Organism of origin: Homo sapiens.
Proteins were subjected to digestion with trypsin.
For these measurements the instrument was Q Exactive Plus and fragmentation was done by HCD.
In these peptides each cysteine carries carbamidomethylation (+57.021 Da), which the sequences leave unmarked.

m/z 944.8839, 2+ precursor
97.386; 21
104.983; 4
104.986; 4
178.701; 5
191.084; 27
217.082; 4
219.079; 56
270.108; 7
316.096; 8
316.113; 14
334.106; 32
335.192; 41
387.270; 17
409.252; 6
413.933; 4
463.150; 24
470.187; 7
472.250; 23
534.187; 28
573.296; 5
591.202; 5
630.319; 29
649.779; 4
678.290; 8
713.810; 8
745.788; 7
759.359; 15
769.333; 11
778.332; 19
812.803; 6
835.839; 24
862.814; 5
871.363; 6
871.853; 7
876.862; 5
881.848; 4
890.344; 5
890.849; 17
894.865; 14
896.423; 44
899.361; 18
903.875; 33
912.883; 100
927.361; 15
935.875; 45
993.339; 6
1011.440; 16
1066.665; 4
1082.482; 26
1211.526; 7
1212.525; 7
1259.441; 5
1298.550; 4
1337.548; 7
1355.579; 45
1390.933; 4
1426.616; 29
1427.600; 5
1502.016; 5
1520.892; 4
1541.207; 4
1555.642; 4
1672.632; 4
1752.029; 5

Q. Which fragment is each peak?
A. 335.19: y3, 472.25: y4, 573.30: y5, 630.32: y6, 759.36: y7, 896.42: y8, 1011.44: y9, 1082.48: y10, 1211.53: y11, 1298.55: y12, 649.78: y12++, 1355.58: y13, 678.29: y13++, 1426.62: y14, 713.81: y14++, 1555.64: y15, 778.33: y15++, 835.84: y16++, 871.36: y17++, 219.08: b2, 334.11: b3, 463.15: b4, 534.19: b5, 591.20: b6, 993.34: b10, 1259.44: b12, 769.33: y15-H2O++, 270.11: b3-CH4SO, 316.10: b3-H2O, 470.19: b5-CH4SO, 862.81: b17-H2O++, 191.08: a2, 912.88: parent-CH4SO++, 935.88: parent-H2O++, 217.08: int SE, 316.11: int ADE, 1212.53: y11 isotope

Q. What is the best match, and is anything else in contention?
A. M(ox)ADEAGSEADHEGTHSTK (very strong)

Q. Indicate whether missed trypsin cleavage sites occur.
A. No.

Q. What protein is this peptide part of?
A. Fibrinogen alpha chain (FGA, P02671), residues 603 to 620.

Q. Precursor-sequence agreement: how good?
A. The mass error is -0.5 ppm, as the calculated m/z is 944.8843.

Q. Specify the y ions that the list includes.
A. y3, y4, y5, y6, y7, y8, y9, y10, y11, y12, y13, y14, y15, y16 and y17.